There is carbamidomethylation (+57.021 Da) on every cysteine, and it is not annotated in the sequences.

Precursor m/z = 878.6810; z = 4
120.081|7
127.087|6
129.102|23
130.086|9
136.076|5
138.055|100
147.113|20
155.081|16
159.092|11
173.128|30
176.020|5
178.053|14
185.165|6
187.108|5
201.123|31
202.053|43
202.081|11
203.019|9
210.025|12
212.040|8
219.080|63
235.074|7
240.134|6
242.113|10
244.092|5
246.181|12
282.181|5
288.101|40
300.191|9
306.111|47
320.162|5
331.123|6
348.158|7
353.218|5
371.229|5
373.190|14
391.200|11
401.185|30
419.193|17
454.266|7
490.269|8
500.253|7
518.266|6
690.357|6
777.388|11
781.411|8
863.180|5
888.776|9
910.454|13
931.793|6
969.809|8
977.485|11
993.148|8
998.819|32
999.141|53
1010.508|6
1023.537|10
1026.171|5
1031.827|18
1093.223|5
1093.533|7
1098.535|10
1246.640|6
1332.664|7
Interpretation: AM(+15.99)SLVSNEGDSEQNEIRNLQEKLESTM(+15.99)SLVK
Confidence: fairly high, 90%
Calculated monoisotopic mass: 3510.6818 Da
Matched intensity: 61%
Backbone bonds with an ion: 13 of 30
Protein: Inositol 1,4,5-trisphosphate-gated calcium channel ITPR2 (Itpr2, Q9Z329)
Fragment annotation: {"y(1)-H2O+": 129.102, "y(1)-NH3+": 130.086, "y(1)+": 147.113, "b(2)-CH4SO+": 155.081, "int SL-CO": 173.128, "int VS": 187.108, "int SL": 201.123, "int SN": 202.081, "b(2)+": 219.080, "int M(+15.99)S": 235.074, "b(3)-CH4SO+": 242.113, "int NE": 244.092, "y(2)+": 246.181, "int SLV-H2O": 282.181, "b(3)-H2O+": 288.101, "int SLV": 300.191, "b(3)+": 306.111, "int SNE": 331.123, "int M(+15.99)SL": 348.158, "int EKL-H2O": 353.218, "int EKL": 371.229, "a(4)+": 391.200, "b(4)-H2O+": 401.185, "b(4)+": 419.193, "b(5)-CH4SO+": 454.266, "a(5)+": 490.269, "b(5)-H2O+": 500.253, "b(5)+": 518.266, "y(7)+": 781.411, "y(23)+++": 888.776, "y(8)+": 910.454, "y(24)+++": 931.793, "y(25)+++": 969.809, "y(26)+++": 998.819, "y(9)+": 1023.537, "y(27)+++": 1031.827, "y(29)+++": 1098.535, "y(21)++": 1246.640, "y(23)++": 1332.664}

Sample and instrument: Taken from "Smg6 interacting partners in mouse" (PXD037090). The sample material stems from Mus musculus. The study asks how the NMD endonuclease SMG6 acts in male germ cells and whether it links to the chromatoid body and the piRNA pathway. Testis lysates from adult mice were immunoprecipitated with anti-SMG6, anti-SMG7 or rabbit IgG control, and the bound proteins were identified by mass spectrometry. Recorded for this sample: material: testis lysate; treatment: immunoprecipitation with anti-SMG7. Enzyme used for proteolysis: trypsin. MS2 spectra: HCD, acquired on LTQ Orbitrap Elite.